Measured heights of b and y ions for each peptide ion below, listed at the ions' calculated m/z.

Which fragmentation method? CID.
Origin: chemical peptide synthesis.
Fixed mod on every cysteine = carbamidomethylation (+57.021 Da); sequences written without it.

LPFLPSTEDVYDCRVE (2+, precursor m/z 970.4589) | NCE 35
1826.827 : 1 = y15
1729.774 : 4 = y14
1693.789 : 1 = b14
1582.705 : 6 = y13
1537.688 : 1 = b13
1469.621 : 100 = y12
1377.657 : 24 = b12
1372.568 : 6 = y11
1285.536 : 5 = y10
1262.630 : 4 = b11
1184.489 : 6 = y9
1099.567 : 6 = b10
1055.446 : 9 = y8
1000.499 : 6 = b9
940.419 : 23 = y7
913.917 : 13 = y15 2+
896.932 : 28 = b15 2+
885.472 : 8 = b8
865.391 : 7 = y14 2+
847.398 : 9 = b14 2+
841.351 : 21 = y6
791.856 : 10 = y13 2+
756.429 : 3 = b7
735.314 : 17 = y12 2+
686.788 : 1 = y11 2+
678.288 : 11 = y5
655.381 : 2 = b6
643.272 : 2 = y10 2+
592.748 : 1 = y9 2+
568.349 : 3 = b5
563.261 : 38 = y4
528.227 : 2 = y8 2+
471.297 : 13 = b4
403.230 : 2 = y3
358.213 : 17 = b3

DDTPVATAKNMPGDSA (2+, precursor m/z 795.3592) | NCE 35
1413.631 : 1 = b14
1359.657 : 1 = y14
1298.604 : 1 = b13
1258.610 : 3 = y13
1241.583 : 1 = b12
1161.557 : 2 = y12
1144.530 : 57 = b11
1062.488 : 15 = y11
1013.490 : 7 = b10
991.451 : 18 = y10
899.447 : 2 = b9
890.404 : 18 = y9
819.367 : 10 = y8
771.352 : 11 = b8
750.835 : 100 = b15 2+
737.846 : 41 = y15 2+
707.319 : 22 = b14 2+
700.315 : 12 = b7
691.272 : 11 = y7
680.332 : 11 = y14 2+
629.808 : 26 = y13 2+
621.295 : 8 = b12 2+
599.267 : 8 = b6
581.282 : 7 = y12 2+
577.229 : 7 = y6
572.769 : 3 = b11 2+
528.230 : 5 = b5
507.249 : 2 = b10 2+
496.229 : 7 = y10 2+
450.227 : 2 = b9 2+
446.188 : 44 = y5
429.162 : 2 = b4
410.187 : 1 = y8 2+
349.135 : 5 = y4
332.109 : 3 = b3
292.114 : 1 = y3
231.061 : 1 = b2

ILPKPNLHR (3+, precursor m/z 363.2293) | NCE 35
776.503 : 1 = b7
764.453 : 1 = y6
663.419 : 1 = b6
636.358 : 2 = y5
549.376 : 1 = b5
539.305 : 1 = y4
487.798 : 1 = y8 2+
457.285 : 1 = b8 2+
452.323 : 1 = b4
431.256 : 100 = y7 2+
425.262 : 1 = y3
382.730 : 1 = y6 2+
324.228 : 1 = b3
318.682 : 1 = y5 2+
312.178 : 1 = y2
275.192 : 1 = b5 2+
270.156 : 1 = y4 2+
227.175 : 15 = b2
213.135 : 1 = y3 2+
175.119 : 1 = y1

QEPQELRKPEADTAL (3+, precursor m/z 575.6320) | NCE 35
1235.638 : 1 = b10
1113.626 : 1 = y10
1000.542 : 1 = y9
881.448 : 1 = b7
844.441 : 1 = y8
797.397 : 37 = b14 2+
761.878 : 2 = b13 2+
734.394 : 100 = y13 2+
725.346 : 2 = b6
716.346 : 2 = y7
711.355 : 5 = b12 2+
685.867 : 1 = y12 2+
653.841 : 2 = b11 2+
621.838 : 2 = y11 2+
619.293 : 1 = y6
618.323 : 1 = b10 2+
612.262 : 3 = b5
557.317 : 59 = y10 2+
553.801 : 2 = b9 2+
505.275 : 9 = b8 2+
490.251 : 10 = y5
483.220 : 1 = b4
441.227 : 1 = b7 2+
422.724 : 1 = y8 2+
419.214 : 1 = y4
355.161 : 6 = b3
304.187 : 2 = y3
258.108 : 6 = b2
203.139 : 3 = y2

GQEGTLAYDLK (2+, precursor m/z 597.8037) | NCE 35
1048.495 : 12 = b10
1009.520 : 100 = y9
935.411 : 18 = b9
880.477 : 72 = y8
823.456 : 16 = y7
820.384 : 12 = b8
722.408 : 35 = y6
657.320 : 16 = b7
609.324 : 46 = y5
586.283 : 15 = b6
569.293 : 16 = y10 2+
538.287 : 45 = y4
505.264 : 14 = y9 2+
473.199 : 19 = b5
412.232 : 1 = y7 2+
375.224 : 22 = y3
372.151 : 2 = b4
315.130 : 18 = b3
305.166 : 1 = y5 2+
260.197 : 19 = y2
186.087 : 18 = b2

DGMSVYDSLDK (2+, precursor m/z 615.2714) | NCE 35
1114.509 : 1 = y10
1083.430 : 4 = b10
1057.487 : 1 = y9
968.403 : 3 = b9
926.447 : 67 = y8
855.319 : 1 = b8
839.415 : 24 = y7
768.287 : 4 = b7
740.346 : 100 = y6
653.260 : 4 = b6
577.283 : 14 = y5
557.758 : 3 = y10 2+
529.247 : 11 = y9 2+
490.197 : 13 = b5
462.256 : 8 = y4
391.128 : 10 = b4
375.224 : 1 = y3
304.096 : 12 = b3
289.145 : 1 = y5 2+
262.140 : 3 = y2

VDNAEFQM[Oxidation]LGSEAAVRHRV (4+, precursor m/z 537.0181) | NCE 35
1208.525 : 1 = b11
1121.493 : 1 = b10
1081.586 : 1 = y10
1064.472 : 1 = b9
1024.565 : 1 = y9
1023.495 : 1 = y18 2+
1014.489 : 1 = b18 2+
951.388 : 30 = b8
937.533 : 1 = y8
936.439 : 1 = b17 2+
908.960 : 1 = y16 2+
873.441 : 2 = y15 2+
808.490 : 5 = y7
804.352 : 10 = b7
737.453 : 3 = y6
735.386 : 4 = y13 2+
676.662 : 11 = b18 3+
676.294 : 11 = b6
671.356 : 100 = y12 2+
666.416 : 1 = y5
624.628 : 2 = b17 3+
606.309 : 11 = y16 3+
597.839 : 79 = y11 2+
582.630 : 17 = y15 3+
567.347 : 1 = y4
541.297 : 9 = y10 2+
539.616 : 1 = y14 3+
529.225 : 18 = b5
512.786 : 41 = y9 2+
490.593 : 33 = y13 3+
469.270 : 15 = y8 2+
447.907 : 38 = y12 3+
411.246 : 6 = y3
404.749 : 8 = y7 2+
400.183 : 8 = b4
398.895 : 11 = y11 3+
369.230 : 2 = y6 2+
361.200 : 3 = y10 3+
342.193 : 1 = y9 3+
333.712 : 1 = y5 2+
329.146 : 4 = b3
313.182 : 1 = y8 3+
284.177 : 1 = y4 2+
274.187 : 1 = y2
270.168 : 1 = y7 3+
246.489 : 1 = y6 3+
215.103 : 5 = b2
206.127 : 1 = y3 2+
189.787 : 1 = y4 3+

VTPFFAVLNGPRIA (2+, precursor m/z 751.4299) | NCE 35
1412.805 : 1 = b13
1402.784 : 1 = y13
1301.736 : 5 = y12
1299.721 : 6 = b12
1143.620 : 2 = b11
1057.615 : 4 = y10
1046.567 : 19 = b10
989.545 : 17 = b9
910.547 : 8 = y9
875.503 : 22 = b8
839.510 : 11 = y8
762.419 : 8 = b7
740.441 : 15 = y7
706.906 : 100 = b13 2+
663.350 : 18 = b6
651.372 : 99 = y12 2+
650.364 : 29 = b12 2+
627.357 : 29 = y6
592.313 : 12 = b5
529.311 : 1 = y10 2+
513.314 : 28 = y5
456.293 : 24 = y4
445.245 : 2 = b4
420.259 : 1 = y8 2+
359.240 : 3 = y3
298.176 : 1 = b3